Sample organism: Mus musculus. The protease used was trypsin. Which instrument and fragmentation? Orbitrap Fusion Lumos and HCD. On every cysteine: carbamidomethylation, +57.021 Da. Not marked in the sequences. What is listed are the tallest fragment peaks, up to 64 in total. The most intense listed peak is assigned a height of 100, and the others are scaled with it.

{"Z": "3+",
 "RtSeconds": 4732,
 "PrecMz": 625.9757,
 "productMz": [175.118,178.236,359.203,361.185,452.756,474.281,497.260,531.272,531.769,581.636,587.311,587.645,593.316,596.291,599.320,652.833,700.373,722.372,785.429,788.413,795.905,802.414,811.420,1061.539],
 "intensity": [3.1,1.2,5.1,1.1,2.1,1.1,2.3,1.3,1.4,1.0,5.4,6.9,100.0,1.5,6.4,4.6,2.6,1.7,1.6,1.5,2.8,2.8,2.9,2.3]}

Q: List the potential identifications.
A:
* GLFRLES(ph)FESLRGER: 0.99

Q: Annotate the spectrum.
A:
175.118	y1
359.203	y6^2
361.185	y3
474.281	b4
497.260	y8^2
531.272	b9-98^2
531.769	y9-98^2
593.316	p-98^3
596.291	y10-98^2
652.833	y11-98^2
700.373	y6-17
785.429	b7-98
802.414	b14-98^2
1061.539	b9-98

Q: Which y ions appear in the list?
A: y1, y3, y6 and y8.

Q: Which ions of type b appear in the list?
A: b4.